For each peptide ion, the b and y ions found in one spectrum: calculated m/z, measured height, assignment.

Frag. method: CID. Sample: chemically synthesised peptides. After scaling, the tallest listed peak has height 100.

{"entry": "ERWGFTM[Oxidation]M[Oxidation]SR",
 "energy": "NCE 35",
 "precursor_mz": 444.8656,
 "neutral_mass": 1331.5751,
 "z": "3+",
 "Mz": [175.119, 205.097, 262.151, 265.130, 278.615, 286.151, 329.138, 338.664, 389.188, 402.673, 409.186, 431.183, 462.705, 472.230, 524.223, 529.252, 536.223, 556.222, 579.739, 602.273, 657.269, 676.320, 777.368, 804.338, 861.359, 924.403],
 "intensity": [12, 4, 26, 5, 22, 10, 100, 14, 30, 22, 56, 14, 16, 35, 23, 15, 34, 61, 7, 10, 30, 31, 6, 2, 1, 1],
 "ion": ["y(1)", "y(3)++", "y(2)", "b(4)++", "y(4)++", "b(2)", "y(5)++", "b(5)++", "b(6)++", "y(6)++", "y(3)", "y(7)++", "b(7)++", "b(3)", "y(8)++", "b(4)", "b(8)++", "y(4)", "b(9)++", "y(9)++", "y(5)", "b(5)", "b(6)", "y(6)", "y(7)", "b(7)"]}

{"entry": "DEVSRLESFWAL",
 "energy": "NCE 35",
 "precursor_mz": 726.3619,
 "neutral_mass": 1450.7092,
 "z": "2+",
 "Mz": [203.139, 245.077, 344.145, 389.218, 415.206, 431.177, 511.277, 532.256, 536.287, 554.793, 587.278, 604.327, 623.319, 625.296, 660.815, 668.848, 700.362, 752.361, 829.405, 865.445, 916.437, 1021.547, 1063.505, 1108.579, 1207.647, 1249.585, 1320.622, 1336.690],
 "intensity": [1, 1, 1, 16, 1, 1, 1, 2, 6, 1, 8, 8, 10, 34, 100, 1, 6, 2, 27, 2, 12, 1, 39, 2, 1, 19, 2, 1],
 "ion": ["y(2)", "b(2)", "b(3)", "y(3)", "b(7)++", "b(4)", "y(8)++", "b(9)++", "y(4)", "y(9)++", "b(5)", "y(10)++", "y(5)", "b(10)++", "b(11)++", "y(11)++", "b(6)", "y(6)", "b(7)", "y(7)", "b(8)", "y(8)", "b(9)", "y(9)", "y(10)", "b(10)", "b(11)", "y(11)"]}

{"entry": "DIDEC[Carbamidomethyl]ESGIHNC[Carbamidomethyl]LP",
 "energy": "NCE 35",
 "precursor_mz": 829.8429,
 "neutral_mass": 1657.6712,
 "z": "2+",
 "Mz": [229.118, 229.155, 344.145, 389.185, 449.216, 473.188, 503.228, 578.732, 593.753, 633.218, 635.754, 640.287, 658.274, 715.769, 715.787, 753.371, 762.261, 772.311, 772.329, 810.393, 849.293, 897.425, 906.315, 1019.399, 1026.467, 1156.458, 1186.498, 1270.500, 1315.541, 1430.531, 1430.568, 1543.615, 1543.652],
 "intensity": [1, 1, 1, 1, 1, 1, 1, 1, 1, 1, 1, 6, 4, 24, 24, 1, 3, 100, 100, 3, 1, 3, 1, 5, 2, 1, 2, 1, 1, 4, 4, 9, 9],
 "ion": ["b(2)", "y(2)", "b(3)", "y(3)", "y(8)++", "b(4)", "y(4)", "b(10)++", "y(10)++", "b(5)", "b(11)++", "y(5)", "y(11)++", "b(12)++", "y(12)++", "y(6)", "b(6)", "b(13)++", "y(13)++", "y(7)", "b(7)", "y(8)", "b(8)", "b(9)", "y(9)", "b(10)", "y(10)", "b(11)", "y(11)", "b(12)", "y(12)", "b(13)", "y(13)"]}

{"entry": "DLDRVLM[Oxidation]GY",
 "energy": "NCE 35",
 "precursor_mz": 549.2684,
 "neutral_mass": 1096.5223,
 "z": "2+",
 "Mz": [182.081, 229.118, 239.103, 250.627, 300.161, 344.145, 356.703, 386.138, 430.221, 435.213, 458.731, 491.755, 499.222, 500.246, 598.291, 599.315, 712.399, 754.392, 859.434, 869.419, 916.456, 982.503],
 "intensity": [12, 6, 45, 1, 1, 2, 1, 51, 16, 1, 26, 1, 19, 14, 7, 24, 68, 5, 100, 22, 31, 1],
 "ion": ["y(1)", "b(2)", "y(2)", "b(4)++", "b(5)++", "b(3)", "b(6)++", "y(3)", "b(7)++", "y(7)++", "b(8)++", "y(8)++", "y(4)", "b(4)", "y(5)", "b(5)", "b(6)", "y(6)", "b(7)", "y(7)", "b(8)", "y(8)"]}

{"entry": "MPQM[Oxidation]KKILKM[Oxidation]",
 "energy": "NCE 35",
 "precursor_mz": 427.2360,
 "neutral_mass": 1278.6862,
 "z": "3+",
 "Mz": [147.578, 166.053, 229.101, 260.662, 294.148, 316.648, 324.709, 357.159, 380.696, 388.757, 407.232, 437.238, 462.274, 493.780, 504.194, 520.316, 526.304, 557.827, 574.830, 632.289, 648.411, 760.384, 776.506, 873.469, 923.542, 986.553],
 "intensity": [1, 2, 1, 1, 1, 1, 2, 1, 4, 1, 2, 1, 1, 1, 1, 3, 4, 6, 100, 1, 1, 1, 1, 1, 1, 1],
 "ion": ["y(2)++", "y(1)", "b(2)", "y(4)++", "y(2)", "b(5)++", "y(5)++", "b(3)", "b(6)++", "y(6)++", "y(3)", "b(7)++", "y(7)++", "b(8)++", "b(4)", "y(4)", "y(8)++", "b(9)++", "y(9)++", "b(5)", "y(5)", "b(6)", "y(6)", "b(7)", "y(7)", "b(8)"]}

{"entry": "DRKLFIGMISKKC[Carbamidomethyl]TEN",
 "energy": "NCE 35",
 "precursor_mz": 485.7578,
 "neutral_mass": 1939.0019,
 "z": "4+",
 "Mz": [136.571, 200.619, 257.161, 258.494, 260.462, 262.103, 272.135, 277.501, 289.473, 321.181, 326.142, 327.167, 330.695, 358.876, 363.151, 387.886, 390.189, 400.230, 415.748, 427.549, 430.585, 433.705, 473.283, 481.268, 490.247, 513.314, 514.267, 523.182, 537.810, 555.768, 556.965, 560.309, 581.326, 584.278, 608.999, 640.820, 645.374, 651.277, 660.383, 709.421, 714.355, 770.897, 773.467, 779.372, 789.436, 830.488, 866.404, 904.482, 961.529, 979.488, 1074.613, 1110.528, 1161.645, 1167.550, 1289.740],
 "intensity": [1, 2, 14, 2, 2, 6, 6, 2, 2, 4, 2, 3, 19, 5, 5, 48, 5, 28, 13, 9, 6, 17, 31, 1, 8, 27, 13, 5, 21, 23, 4, 19, 12, 100, 25, 42, 12, 14, 19, 7, 30, 2, 10, 4, 1, 4, 5, 1, 6, 2, 1, 1, 1, 1, 1],
 "ion": ["b(2)++", "b(3)++", "b(4)++", "b(6)+++", "y(6)+++", "y(2)", "b(2)", "b(7)+++", "y(7)+++", "b(8)+++", "y(5)++", "y(8)+++", "b(5)++", "b(9)+++", "y(3)", "b(10)+++", "y(6)++", "b(3)", "b(7)++", "y(11)+++", "b(11)+++", "y(7)++", "b(12)+++", "b(8)++", "y(8)++", "b(4)", "y(13)+++", "y(4)", "b(9)++", "y(9)++", "y(14)+++", "b(14)+++", "b(10)++", "y(10)++", "y(15)+++", "y(11)++", "b(11)++", "y(5)", "b(5)", "b(12)++", "y(12)++", "y(13)++", "b(6)", "y(6)", "b(13)++", "b(7)", "y(7)", "b(15)++", "b(8)", "y(8)", "b(9)", "y(9)", "b(10)", "y(10)", "b(11)"]}

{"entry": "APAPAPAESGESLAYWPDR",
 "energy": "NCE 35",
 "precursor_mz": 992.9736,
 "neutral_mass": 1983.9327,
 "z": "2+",
 "Mz": [290.146, 337.187, 387.199, 408.224, 505.277, 573.278, 576.314, 597.283, 705.320, 705.357, 736.341, 740.839, 789.365, 792.389, 807.378, 824.884, 849.410, 873.410, 908.929, 920.462, 957.455, 978.453, 1007.495, 1065.485, 1136.537, 1178.569, 1193.559, 1249.606, 1280.591, 1409.633, 1412.669, 1480.670, 1577.723, 1598.749, 1648.760, 1695.801, 1745.813, 1810.828, 1816.850],
 "intensity": [1, 3, 30, 11, 1, 34, 4, 1, 4, 4, 21, 2, 50, 3, 18, 6, 1, 100, 41, 4, 10, 5, 14, 1, 4, 6, 13, 3, 25, 9, 15, 4, 46, 12, 3, 1, 9, 5, 4],
 "ion": ["y(2)", "b(4)", "y(3)", "b(5)", "b(6)", "y(4)", "b(7)", "y(10)++", "y(12)++", "b(8)", "y(5)", "y(13)++", "y(14)++", "b(9)", "y(6)", "y(15)++", "b(10)", "y(16)++", "y(17)++", "y(7)", "y(18)++", "b(11)", "y(8)", "b(12)", "y(9)", "b(13)", "y(10)", "b(14)", "y(11)", "y(12)", "b(15)", "y(13)", "y(14)", "b(16)", "y(15)", "b(17)", "y(16)", "b(18)", "y(17)"]}

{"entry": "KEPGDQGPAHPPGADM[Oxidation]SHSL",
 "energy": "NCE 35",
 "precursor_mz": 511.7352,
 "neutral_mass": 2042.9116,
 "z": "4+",
 "Mz": [206.613, 219.134, 222.116, 258.145, 264.127, 295.634, 328.156, 353.147, 355.198, 356.667, 372.181, 388.666, 388.842, 405.193, 412.219, 412.521, 417.177, 423.539, 443.225, 444.872, 447.218, 463.879, 485.560, 514.229, 527.246, 534.572, 557.767, 563.583, 563.914, 582.759, 590.260, 596.265, 606.294, 618.277, 634.805, 638.280, 639.279, 655.305, 666.804, 670.323, 695.314, 705.287, 712.326, 727.837, 759.344, 776.324, 801.354, 809.379, 833.346, 845.368, 880.416, 913.400, 930.399, 958.416, 1027.451, 1114.528],
 "intensity": [1, 1, 1, 2, 2, 3, 17, 8, 1, 31, 2, 2, 2, 1, 2, 2, 1, 1, 5, 39, 1, 27, 3, 1, 11, 5, 2, 1, 1, 1, 7, 11, 1, 2, 2, 4, 2, 6, 100, 6, 78, 2, 6, 4, 1, 1, 1, 1, 1, 1, 1, 1, 1, 1, 1, 1],
 "ion": ["b(4)++", "y(2)", "y(4)++", "b(2)", "b(5)++", "y(5)++", "b(6)++", "y(6)++", "b(3)", "b(7)++", "b(11)+++", "y(7)++", "y(11)+++", "b(8)++", "b(4)", "y(12)+++", "y(8)++", "b(13)+++", "y(4)", "y(13)+++", "b(14)+++", "y(14)+++", "b(15)+++", "y(10)++", "b(5)", "b(16)+++", "b(11)++", "b(17)+++", "y(17)+++", "y(11)++", "y(5)", "y(18)+++", "b(12)++", "y(12)++", "b(13)++", "b(19)+++", "y(19)+++", "b(6)", "y(13)++", "b(14)++", "y(14)++", "y(6)", "b(7)", "b(15)++", "y(15)++", "y(7)", "b(16)++", "b(8)", "y(8)", "y(17)++", "b(9)", "b(18)++", "y(9)", "y(19)++", "y(10)", "b(11)"]}

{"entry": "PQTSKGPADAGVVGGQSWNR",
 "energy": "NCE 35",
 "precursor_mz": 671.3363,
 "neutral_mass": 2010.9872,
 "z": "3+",
 "Mz": [226.119, 238.124, 289.162, 300.161, 327.166, 345.670, 348.687, 374.180, 384.206, 402.691, 414.198, 441.719, 452.225, 475.241, 477.238, 501.759, 505.749, 530.270, 542.293, 555.283, 562.273, 565.789, 599.315, 604.817, 623.302, 633.328, 658.821, 661.839, 690.332, 696.367, 707.347, 725.868, 735.858, 747.353, 767.405, 769.384, 799.905, 804.375, 843.421, 862.424, 882.432, 893.945, 903.443, 919.445, 953.469, 957.974, 1002.512, 1010.490, 1059.533, 1109.559, 1130.570, 1208.627, 1245.597, 1265.648, 1316.634, 1322.670, 1470.708],
 "intensity": [4, 1, 4, 1, 5, 1, 1, 1, 1, 1, 14, 14, 15, 12, 5, 3, 11, 1, 8, 56, 17, 2, 5, 57, 1, 19, 1, 5, 7, 3, 1, 11, 1, 32, 6, 12, 1, 100, 2, 5, 4, 10, 46, 4, 3, 2, 3, 5, 4, 15, 4, 2, 1, 1, 1, 1, 1],
 "ion": ["b(2)", "y(3)++", "y(2)", "b(6)++", "b(3)", "y(5)++", "b(7)++", "y(6)++", "b(8)++", "y(7)++", "b(4)", "b(9)++", "y(8)++", "y(3)", "b(10)++", "y(9)++", "b(11)++", "y(10)++", "b(5)", "b(12)++", "y(4)", "y(11)++", "b(6)", "b(13)++", "y(12)++", "b(14)++", "y(13)++", "b(15)++", "y(5)", "b(7)", "y(14)++", "b(16)++", "y(15)++", "y(6)", "b(8)", "b(17)++", "y(16)++", "y(7)", "y(17)++", "b(18)++", "b(9)", "y(18)++", "y(8)", "b(19)++", "b(10)", "y(19)++", "y(9)", "b(11)", "y(10)", "b(12)", "y(11)", "b(13)", "y(12)", "b(14)", "y(13)", "b(15)", "y(15)"]}

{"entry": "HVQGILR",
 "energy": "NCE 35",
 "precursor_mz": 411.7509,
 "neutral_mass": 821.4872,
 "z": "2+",
 "Mz": [175.119, 237.135, 268.153, 288.203, 293.687, 343.221, 365.193, 401.287, 422.215, 458.309, 535.299, 586.367, 648.383, 685.436],
 "intensity": [4, 45, 1, 2, 1, 1, 2, 1, 1, 17, 3, 100, 5, 31],
 "ion": ["y(1)", "b(2)", "b(5)++", "y(2)", "y(5)++", "y(6)++", "b(3)", "y(3)", "b(4)", "y(4)", "b(5)", "y(5)", "b(6)", "y(6)"]}

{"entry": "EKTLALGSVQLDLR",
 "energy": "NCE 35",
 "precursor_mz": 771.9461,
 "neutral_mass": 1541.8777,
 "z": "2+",
 "Mz": [258.145, 288.203, 357.213, 359.193, 400.729, 403.230, 444.251, 450.263, 472.277, 500.793, 514.293, 516.314, 536.311, 543.314, 628.348, 643.377, 644.373, 656.398, 707.425, 713.419, 743.441, 800.451, 830.473, 887.495, 899.520, 1000.579, 1027.578, 1071.616, 1140.662, 1184.700, 1255.689, 1285.747, 1368.773, 1413.842],
 "intensity": [6, 33, 1, 3, 1, 5, 1, 1, 4, 1, 1, 6, 1, 5, 3, 1, 16, 16, 9, 6, 15, 2, 21, 100, 5, 53, 4, 32, 5, 12, 43, 18, 2, 1],
 "ion": ["b(2)", "y(2)", "b(7)++", "b(3)", "b(8)++", "y(3)", "y(8)++", "b(9)++", "b(4)", "y(9)++", "b(10)++", "y(4)", "y(10)++", "b(5)", "b(12)++", "y(12)++", "y(5)", "b(6)", "y(13)++", "b(7)", "y(6)", "b(8)", "y(7)", "y(8)", "b(9)", "y(9)", "b(10)", "y(10)", "b(11)", "y(11)", "b(12)", "y(12)", "b(13)", "y(13)"]}